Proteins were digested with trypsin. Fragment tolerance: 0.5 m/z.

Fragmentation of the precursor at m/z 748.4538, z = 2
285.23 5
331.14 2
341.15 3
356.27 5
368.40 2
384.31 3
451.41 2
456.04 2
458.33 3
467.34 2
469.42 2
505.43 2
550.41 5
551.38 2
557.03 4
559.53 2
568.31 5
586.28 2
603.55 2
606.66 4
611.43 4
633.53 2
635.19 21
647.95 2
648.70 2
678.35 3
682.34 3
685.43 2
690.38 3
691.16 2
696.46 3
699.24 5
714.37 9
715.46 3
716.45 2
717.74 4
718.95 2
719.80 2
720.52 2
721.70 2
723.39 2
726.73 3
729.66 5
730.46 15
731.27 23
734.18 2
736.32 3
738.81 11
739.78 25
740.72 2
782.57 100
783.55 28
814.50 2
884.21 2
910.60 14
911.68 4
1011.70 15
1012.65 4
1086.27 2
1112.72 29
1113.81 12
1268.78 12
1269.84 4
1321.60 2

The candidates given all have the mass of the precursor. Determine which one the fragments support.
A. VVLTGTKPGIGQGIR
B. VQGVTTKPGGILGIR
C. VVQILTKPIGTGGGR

B

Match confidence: 0.99
Peak annotations: 458.33 is y4, 685.43 is y7, 782.57 is y8, 910.60 is y9, 1011.70 is y10, 1112.72 is y11, 557.03 is y11++, 1268.78 is y13, 635.19 is y13++, 285.23 is b3, 384.31 is b4, 586.28 is b6, 714.37 is b7, 611.43 is y6-NH3, 467.34 is b5-H2O, 568.31 is b6-H2O, 696.46 is b7-H2O, 356.27 is a4, 739.78 is precursor-H2O++, 715.46 is b7 M+1, 783.55 is y8 M+1, 911.68 is y9 M+1, 1012.65 is y10 M+1, 1113.81 is y11 M+1, 1269.84 is y13 M+1